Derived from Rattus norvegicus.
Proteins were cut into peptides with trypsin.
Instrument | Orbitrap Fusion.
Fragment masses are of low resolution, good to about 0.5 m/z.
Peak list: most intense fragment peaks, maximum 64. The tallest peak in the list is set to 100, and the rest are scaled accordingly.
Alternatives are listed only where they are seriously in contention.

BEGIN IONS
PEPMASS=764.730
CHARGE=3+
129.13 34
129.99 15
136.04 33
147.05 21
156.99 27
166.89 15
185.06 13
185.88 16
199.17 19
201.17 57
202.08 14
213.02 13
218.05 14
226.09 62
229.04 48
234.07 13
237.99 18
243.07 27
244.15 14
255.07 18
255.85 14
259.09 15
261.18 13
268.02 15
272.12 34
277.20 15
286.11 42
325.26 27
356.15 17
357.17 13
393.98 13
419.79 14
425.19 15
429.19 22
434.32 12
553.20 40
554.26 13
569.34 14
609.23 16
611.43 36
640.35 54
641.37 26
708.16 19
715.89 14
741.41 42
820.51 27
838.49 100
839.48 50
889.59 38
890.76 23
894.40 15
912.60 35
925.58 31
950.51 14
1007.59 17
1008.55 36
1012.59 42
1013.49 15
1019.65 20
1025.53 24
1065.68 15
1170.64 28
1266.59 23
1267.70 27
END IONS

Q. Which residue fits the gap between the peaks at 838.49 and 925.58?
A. The distance between the peaks is 87.09, which fits the residue mass of serine (S), 87.03.

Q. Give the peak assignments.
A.
201.17	a2
229.04	b2
272.12	y2
277.20	y5++
286.11	b3
419.79	y8++
640.35	y6 or b6
741.41	y7
820.51	y8-H2O
838.49	y8
839.48	y8 M+1
894.40	b9-H2O
925.58	y9
1007.59	b10-H2O
1008.55	b10-NH3
1012.59	y10
1013.49	y10 M+1
1025.53	b10
1170.64	y12
1267.70	y13

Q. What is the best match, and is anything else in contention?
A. VEGEPQKGSIPSASSPTSPALPR [near certain, 99%]